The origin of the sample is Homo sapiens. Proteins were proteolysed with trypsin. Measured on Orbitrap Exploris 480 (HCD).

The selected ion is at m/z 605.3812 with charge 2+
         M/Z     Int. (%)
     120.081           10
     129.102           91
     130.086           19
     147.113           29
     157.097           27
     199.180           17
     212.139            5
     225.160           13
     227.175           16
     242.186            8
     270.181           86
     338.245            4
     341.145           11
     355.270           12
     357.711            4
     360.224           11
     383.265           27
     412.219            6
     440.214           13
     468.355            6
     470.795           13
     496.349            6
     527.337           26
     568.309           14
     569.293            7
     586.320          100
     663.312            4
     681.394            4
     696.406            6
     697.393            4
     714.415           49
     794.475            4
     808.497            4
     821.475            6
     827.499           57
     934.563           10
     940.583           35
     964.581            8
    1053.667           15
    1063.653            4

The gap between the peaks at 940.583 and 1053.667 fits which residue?
A residue mass of 113.084, that of leucine or isoleucine (L/I), matches the observed gap of 113.084.

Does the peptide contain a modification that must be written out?
No modifications to list.

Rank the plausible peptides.
1) GVLLLKPENVK	99%

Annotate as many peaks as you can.
a2 129.102, y1-17 130.086, y1 147.113, b2 157.097, internal LL-28 199.180, internal LL 227.175, a3 242.186, b3 270.181, internal PEN 341.145, a4 355.270, y6^2+ 357.711, y3 360.224, b4 383.265, internal PENV 440.214, a5 468.355, y8^2+ 470.795, b5 496.349, y9^2+ 527.337, y5-18 568.309, y5-17 569.293, y5 586.320, y6-18 696.406, y6-17 697.393, y6 714.415, y7 827.499, y8 940.583, b9 964.581, y9 1053.667, b10 1063.653

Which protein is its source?
RecQ-mediated genome instability protein 1 (RMI1, Q9H9A7), residues 178 to 188.